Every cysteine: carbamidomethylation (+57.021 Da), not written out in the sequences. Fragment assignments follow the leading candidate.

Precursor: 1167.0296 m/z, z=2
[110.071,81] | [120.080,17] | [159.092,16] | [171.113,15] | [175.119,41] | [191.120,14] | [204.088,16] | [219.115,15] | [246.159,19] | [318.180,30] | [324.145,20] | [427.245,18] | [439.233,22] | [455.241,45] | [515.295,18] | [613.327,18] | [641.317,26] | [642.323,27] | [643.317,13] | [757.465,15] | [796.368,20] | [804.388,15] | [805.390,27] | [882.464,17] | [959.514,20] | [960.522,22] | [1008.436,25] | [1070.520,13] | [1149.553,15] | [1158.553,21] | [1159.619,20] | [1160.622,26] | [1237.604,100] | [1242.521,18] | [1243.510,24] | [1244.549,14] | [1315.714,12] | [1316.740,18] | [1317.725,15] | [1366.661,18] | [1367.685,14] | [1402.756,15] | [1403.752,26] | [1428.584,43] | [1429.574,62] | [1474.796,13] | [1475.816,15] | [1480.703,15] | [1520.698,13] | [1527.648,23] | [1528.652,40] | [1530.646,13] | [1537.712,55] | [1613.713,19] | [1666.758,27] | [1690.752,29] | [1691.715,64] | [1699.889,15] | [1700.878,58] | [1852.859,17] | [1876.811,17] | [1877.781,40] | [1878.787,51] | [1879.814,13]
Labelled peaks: 120.080 immonium F | 159.092 immonium W | 171.113 b2 | 175.119 y1 | 318.180 b3 | 439.233 y3 | 796.368 b6 | 882.464 y7 | 1008.436 y16++ | 1237.604 y10 | 1366.661 y11 | 1480.703 y12 | 1520.698 y13-NH3 | 1537.712 y13 | 1666.758 y14 | 1852.859 y15 | 1876.811 b16-H2O
Suggested sequence: VAFYWEGNEPEETTQITYR, good, 90%
Calculated mass: 2332.0648 Da; Backbone bonds with an ion: 11 of 18; Protein match: Propionate--CoA ligase (ACSS2, A0A3Q1MB37); Taxon: Bos taurus; Order not fixed by the main ion series: V1-A2, P10-E12, T13-I16, T17-Y18

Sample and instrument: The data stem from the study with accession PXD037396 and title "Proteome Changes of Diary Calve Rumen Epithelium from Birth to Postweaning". The material is from Bos taurus. Recorded for this sample: strain: Holstein; material: rumen epithelium. Protein cleavage by trypsin. Fragment spectra were generated by HCD and measured on Q Exactive HF.